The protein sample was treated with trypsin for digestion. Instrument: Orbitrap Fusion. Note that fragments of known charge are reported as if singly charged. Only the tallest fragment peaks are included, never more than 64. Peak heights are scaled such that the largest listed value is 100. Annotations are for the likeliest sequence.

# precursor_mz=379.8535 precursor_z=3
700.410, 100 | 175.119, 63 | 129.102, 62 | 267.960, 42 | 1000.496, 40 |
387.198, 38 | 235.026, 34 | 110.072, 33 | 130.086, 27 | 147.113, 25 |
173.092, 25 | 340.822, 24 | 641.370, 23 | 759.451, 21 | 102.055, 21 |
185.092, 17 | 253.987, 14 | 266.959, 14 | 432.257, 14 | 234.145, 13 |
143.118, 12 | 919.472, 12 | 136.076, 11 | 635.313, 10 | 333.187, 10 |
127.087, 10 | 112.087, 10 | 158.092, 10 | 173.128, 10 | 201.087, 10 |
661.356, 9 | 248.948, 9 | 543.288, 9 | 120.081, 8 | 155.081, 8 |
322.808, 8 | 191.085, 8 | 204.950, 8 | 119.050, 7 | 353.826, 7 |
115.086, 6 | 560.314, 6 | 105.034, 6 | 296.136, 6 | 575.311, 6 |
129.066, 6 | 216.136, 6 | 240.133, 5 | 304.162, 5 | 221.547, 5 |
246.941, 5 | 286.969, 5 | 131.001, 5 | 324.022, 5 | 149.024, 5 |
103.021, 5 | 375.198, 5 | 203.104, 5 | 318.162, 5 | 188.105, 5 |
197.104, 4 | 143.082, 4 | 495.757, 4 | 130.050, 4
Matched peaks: 102.055 [E immonium]; 112.087 [R-NH3 immonium]; 136.076 [Y immonium]; 155.081 [b2-CH4SO]; 158.092 [y1-NH3]; 175.119 [y1]; 188.105 [y3^2+]; 191.085 [a2]; 304.162 [y2]; 318.162 [y5^2+]; 375.198 [y3]; 495.757 [y9^2+]; 635.313 [y5]; 919.472 [y8]
Call: M(+15.99)AAGRPYAER [0.90]
PTMs: oxidation on M1 | Formula: C47H76N16O15S | Theoretical neutral mass: 1136.5397 Da | Error: -0.9 ppm | Share of listed intensity explained: 18% | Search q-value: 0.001 | Neutral mass: 1136.539 Da | Order taken from the database: A3-R5, P6-Y7